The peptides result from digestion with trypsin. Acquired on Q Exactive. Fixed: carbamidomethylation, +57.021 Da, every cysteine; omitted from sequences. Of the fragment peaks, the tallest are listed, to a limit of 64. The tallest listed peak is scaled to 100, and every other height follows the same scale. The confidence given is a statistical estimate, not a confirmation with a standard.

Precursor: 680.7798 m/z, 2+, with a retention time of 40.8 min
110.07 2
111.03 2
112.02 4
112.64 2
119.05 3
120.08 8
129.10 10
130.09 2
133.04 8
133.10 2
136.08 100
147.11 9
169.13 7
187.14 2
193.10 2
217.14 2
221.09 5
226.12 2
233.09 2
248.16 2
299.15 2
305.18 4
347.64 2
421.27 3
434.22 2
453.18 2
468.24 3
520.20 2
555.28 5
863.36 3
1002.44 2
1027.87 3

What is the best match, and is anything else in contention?
YDGYCFSYGTK
Confidence in the match: secure

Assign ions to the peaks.
120.08 F immonium | 129.10 y1-18 | 130.09 y1-17 | 133.04 C(cam) immonium | 136.08 Y immonium | 147.11 y1 | 193.10 int(GY-28) | 221.09 int(GY) | 248.16 y2 | 305.18 y3 | 468.24 y4 | 555.28 y5

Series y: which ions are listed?
y1, y2, y3, y4 and y5.

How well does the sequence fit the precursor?
Since the calculated m/z is 680.7794, the error works out to +0.7 ppm.

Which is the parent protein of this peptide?
ATPase AAA (TPE_0029, S5ZJ35, Treponema pedis), residues 269 to 279.

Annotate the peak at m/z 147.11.
m/z 147.11 is identified as y1, representing the last residue (K), charge 1+.